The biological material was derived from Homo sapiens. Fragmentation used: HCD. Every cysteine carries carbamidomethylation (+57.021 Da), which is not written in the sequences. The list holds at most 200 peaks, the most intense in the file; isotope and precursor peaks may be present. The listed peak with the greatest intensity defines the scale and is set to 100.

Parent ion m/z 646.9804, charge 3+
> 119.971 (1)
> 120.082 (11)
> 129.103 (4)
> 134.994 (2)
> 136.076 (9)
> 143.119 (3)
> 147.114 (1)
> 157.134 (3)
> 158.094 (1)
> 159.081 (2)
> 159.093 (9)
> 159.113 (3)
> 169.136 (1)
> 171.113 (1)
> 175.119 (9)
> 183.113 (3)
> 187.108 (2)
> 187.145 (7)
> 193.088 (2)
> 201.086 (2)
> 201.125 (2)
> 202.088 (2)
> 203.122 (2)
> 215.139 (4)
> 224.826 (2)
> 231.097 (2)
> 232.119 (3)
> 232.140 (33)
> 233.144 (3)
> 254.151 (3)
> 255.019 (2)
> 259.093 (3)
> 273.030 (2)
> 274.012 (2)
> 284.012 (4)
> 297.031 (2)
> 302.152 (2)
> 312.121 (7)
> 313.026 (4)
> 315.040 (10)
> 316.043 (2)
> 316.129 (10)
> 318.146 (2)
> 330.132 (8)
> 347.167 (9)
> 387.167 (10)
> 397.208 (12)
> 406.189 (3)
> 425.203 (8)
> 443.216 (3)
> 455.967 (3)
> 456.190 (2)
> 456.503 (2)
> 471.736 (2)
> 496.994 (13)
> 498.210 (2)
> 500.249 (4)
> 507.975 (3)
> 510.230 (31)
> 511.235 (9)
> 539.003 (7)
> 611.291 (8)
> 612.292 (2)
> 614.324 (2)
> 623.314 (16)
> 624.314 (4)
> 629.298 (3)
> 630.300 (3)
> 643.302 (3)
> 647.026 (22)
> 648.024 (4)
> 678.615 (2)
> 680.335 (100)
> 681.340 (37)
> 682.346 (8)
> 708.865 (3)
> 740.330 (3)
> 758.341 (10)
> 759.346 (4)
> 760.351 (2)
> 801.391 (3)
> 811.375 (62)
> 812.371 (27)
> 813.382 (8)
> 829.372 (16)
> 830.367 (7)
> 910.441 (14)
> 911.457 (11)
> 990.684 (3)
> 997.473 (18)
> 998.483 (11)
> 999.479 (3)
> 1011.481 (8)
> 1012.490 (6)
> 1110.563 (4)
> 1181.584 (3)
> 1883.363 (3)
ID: EEAIWEALSVMGLYDGR [99%]
Chemical formula: C86H131N21O28S
Theoretical neutral mass: 1937.9193 Da
Share of listed intensity explained: 76%
From protein: Melanoma-associated antigen 8 (MAGEA8, P43361)
Residues: 221-237
Organism: Homo sapiens
What each peak is: 175.119 (y1) | 232.140 (y2) | 347.167 (y3) | 510.230 (y4) | 623.314 (y5) | 680.335 (y6) | 811.375 (y7) | 406.189 (y7++) | 910.441 (y8) | 997.473 (y9) | 1110.563 (y10) | 1181.584 (y11) | 259.093 (b2) | 330.132 (b3) | 443.216 (b4) | 629.298 (b5) | 758.341 (b6) | 829.372 (b7) | 158.094 (y1-NH3) | 312.121 (b3-H2O) | 425.203 (b4-H2O) | 611.291 (b5-H2O) | 740.330 (b6-H2O) | 1011.481 (b9-H2O) | 231.097 (a2) | 143.119 (internal-GL-CO) | 159.113 (internal-SV-CO) | 171.113 (internal-GL) | 183.113 (internal-LS-H2O) | 187.108 (internal-SV) | 201.086 (internal-EA) | 201.125 (internal-LS) | 302.152 (internal-MGL) | 316.129 (internal-WE) | 318.146 (internal-SVM) | 387.167 (internal-WEA) | 500.249 (internal-EAIW) | 136.076 (imm(Y)) | 159.093 (imm(W)) | 233.144 (y2 M+1) | 511.235 (y4 M+1) | 612.292 (b5-H2O M+1) | 624.314 (y5 M+1) | 630.300 (b5 M+1) | 681.340 (y6 M+1) | 682.346 (y6 M+2) | 759.346 (b6 M+1) | 760.351 (b6 M+2) | 812.371 (y7 M+1) | 813.382 (y7 M+2) | 998.483 (y9 M+1) | 999.479 (y9 M+2) | 1012.490 (b9-H2O M+1)